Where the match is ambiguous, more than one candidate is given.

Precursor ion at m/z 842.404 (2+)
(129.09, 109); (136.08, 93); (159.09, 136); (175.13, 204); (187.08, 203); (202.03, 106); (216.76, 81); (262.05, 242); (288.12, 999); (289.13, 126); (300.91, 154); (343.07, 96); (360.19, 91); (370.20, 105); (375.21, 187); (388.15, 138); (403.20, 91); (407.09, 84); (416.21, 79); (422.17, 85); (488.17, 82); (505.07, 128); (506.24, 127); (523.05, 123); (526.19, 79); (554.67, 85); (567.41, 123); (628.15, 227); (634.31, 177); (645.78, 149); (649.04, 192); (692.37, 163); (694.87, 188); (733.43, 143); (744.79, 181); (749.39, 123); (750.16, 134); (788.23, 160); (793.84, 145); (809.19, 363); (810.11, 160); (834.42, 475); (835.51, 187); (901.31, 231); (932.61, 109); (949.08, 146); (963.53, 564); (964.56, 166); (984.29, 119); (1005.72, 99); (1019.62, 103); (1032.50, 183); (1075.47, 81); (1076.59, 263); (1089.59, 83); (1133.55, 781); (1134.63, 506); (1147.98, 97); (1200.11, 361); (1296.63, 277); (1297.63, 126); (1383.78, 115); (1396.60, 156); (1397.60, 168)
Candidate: GENSYGLETVCKDIR (secure)
Calculated mass: 1682.7934 Da; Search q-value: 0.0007; Precursor neutral mass: 1682.793 Da
Identified fragments: 136.08 = Y immonium; 159.09 = a2; 175.13 = y1; 187.08 = b2; 288.12 = y2; 360.19 = a4; 370.20 = b4-H2O; 388.15 = b4; 403.20 = y3; 526.19 = b10++; 567.41 = y10++; 634.31 = y5; 649.04 = y11++; 692.37 = y12++; 733.43 = y6; 749.39 = y13++; 834.42 = y7; 835.51 = y7 isotope; 963.53 = y8; 964.56 = y8 isotope; 1032.50 = b10-H2O; 1076.59 = y9; 1133.55 = y10; 1134.63 = y10 isotope; 1296.63 = y11; 1297.63 = y11 isotope; 1383.78 = y12; 1396.60 = b13; 1397.60 = b13 isotope

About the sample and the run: Derived from Mus musculus. Protein digestion was performed with trypsin. Which instrument and fragmentation? Orbitrap Fusion and HCD. MS2 resolution: low (0.5 m/z tolerance).